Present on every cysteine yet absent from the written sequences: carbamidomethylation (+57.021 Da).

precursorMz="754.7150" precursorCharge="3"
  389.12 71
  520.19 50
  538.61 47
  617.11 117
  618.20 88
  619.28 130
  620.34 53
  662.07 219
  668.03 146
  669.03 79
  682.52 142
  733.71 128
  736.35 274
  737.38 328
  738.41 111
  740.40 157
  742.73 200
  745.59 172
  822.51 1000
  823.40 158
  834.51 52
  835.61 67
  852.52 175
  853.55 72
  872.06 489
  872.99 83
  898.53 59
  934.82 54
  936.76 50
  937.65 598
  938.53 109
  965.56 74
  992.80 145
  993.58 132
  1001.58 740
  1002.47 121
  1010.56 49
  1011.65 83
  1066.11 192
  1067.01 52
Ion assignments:
mz,ion
389.12,y3
619.28,b5
620.34,b5 iso1
822.51,y13²⁺
834.51,b7
872.06,y14²⁺
937.65,b15²⁺
Rank 1: FPKFVSKEMENMYIEELK
Chance of being right: 80%

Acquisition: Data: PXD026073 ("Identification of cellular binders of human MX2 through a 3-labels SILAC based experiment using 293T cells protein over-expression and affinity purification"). The specimen is from Homo sapiens. Conditions of this sample: strain: 293T; material: cell lysate; extract: streptavidin affinity purification. Proteins were digested with trypsin. The spectra were recorded on LTQ Orbitrap Velos. The fragment scans are low resolution (about ±0.5 m/z).